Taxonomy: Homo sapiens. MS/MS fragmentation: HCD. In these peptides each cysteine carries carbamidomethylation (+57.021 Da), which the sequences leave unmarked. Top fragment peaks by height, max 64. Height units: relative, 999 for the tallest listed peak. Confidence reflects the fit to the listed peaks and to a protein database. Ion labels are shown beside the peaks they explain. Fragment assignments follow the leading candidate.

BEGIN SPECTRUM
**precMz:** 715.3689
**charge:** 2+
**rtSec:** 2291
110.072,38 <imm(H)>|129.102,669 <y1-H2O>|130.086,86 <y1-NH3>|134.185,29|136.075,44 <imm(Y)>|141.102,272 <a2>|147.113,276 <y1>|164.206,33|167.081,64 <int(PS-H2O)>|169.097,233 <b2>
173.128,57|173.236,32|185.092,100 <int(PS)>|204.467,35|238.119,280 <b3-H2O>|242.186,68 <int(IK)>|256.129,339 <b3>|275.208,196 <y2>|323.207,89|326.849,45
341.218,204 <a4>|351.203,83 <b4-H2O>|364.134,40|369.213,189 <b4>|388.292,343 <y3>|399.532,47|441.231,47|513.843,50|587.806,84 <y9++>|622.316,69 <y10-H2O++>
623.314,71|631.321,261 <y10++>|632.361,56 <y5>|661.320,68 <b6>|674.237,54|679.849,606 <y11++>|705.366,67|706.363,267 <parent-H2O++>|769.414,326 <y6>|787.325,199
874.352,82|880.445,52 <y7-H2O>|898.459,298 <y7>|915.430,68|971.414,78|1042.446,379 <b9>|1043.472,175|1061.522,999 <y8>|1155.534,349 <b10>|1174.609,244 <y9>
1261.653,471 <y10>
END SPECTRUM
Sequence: APSIYEHEDIKK
How sure: near certain, 99%
Elemental formula: C64H100N16O21
Monoisotopic mass: 1428.7249 Da
Intensity explained: 86%
Protein: DNA replication licensing factor MCM4 (MCM4, P33991)
Residues: 467-478
Organism: Homo sapiens
Measured neutral mass: 1428.723 Da
Stretches of unproven order: E8-D9